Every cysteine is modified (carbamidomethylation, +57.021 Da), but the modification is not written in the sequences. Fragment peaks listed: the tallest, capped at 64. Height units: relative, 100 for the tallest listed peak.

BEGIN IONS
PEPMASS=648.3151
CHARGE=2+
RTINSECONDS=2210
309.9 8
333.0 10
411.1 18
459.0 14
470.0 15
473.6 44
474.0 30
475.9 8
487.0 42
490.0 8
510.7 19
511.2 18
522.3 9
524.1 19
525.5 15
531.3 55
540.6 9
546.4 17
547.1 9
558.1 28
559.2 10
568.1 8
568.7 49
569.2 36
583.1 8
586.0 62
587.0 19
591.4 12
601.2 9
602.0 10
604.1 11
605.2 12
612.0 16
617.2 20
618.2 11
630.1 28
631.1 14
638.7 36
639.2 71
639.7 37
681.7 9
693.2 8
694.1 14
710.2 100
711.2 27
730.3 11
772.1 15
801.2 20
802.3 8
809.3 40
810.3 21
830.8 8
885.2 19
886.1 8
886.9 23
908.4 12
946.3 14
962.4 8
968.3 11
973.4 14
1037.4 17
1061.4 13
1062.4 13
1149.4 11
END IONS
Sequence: SFDHVGEITYK
Probability correct: 0.99
Modified residues: none
Chemical formula: C59H86N14O19
Theoretical neutral mass: 1294.6194 Da
Mass error: -2.9 ppm
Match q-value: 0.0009
Specificity: one end was not made by the enzyme
Marked peaks: 309.9 (y2) | 411.1 (y3) | 459.0 (a4) | 473.6 (y8 2+) | 487.0 (b4) | 524.1 (y4) | 531.3 (y9 2+) | 558.1 (a5) | 568.1 (b5-H2O) | 586.0 (b5) | 587.0 (b5 isotope) | 639.2 (parent-H2O 2+) | 693.2 (y6-NH3) | 710.2 (y6) | 711.2 (y6 isotope) | 772.1 (b7) | 809.3 (y7) | 810.3 (y7 isotope) | 885.2 (b8) | 886.1 (b8 isotope) | 946.3 (y8) | 968.3 (b9-H2O) | 1061.4 (y9) | 1149.4 (b10)

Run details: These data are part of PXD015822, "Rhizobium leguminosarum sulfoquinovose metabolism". The sample was sourced from Rhizobium cf. leguminosarum. The sample: material: whole cell lysate; treatment: sulfoquinovose. The protease here was trypsin. MS2 spectra: CID, acquired on LTQ Orbitrap Elite. MS2 resolution: low (0.5 m/z tolerance).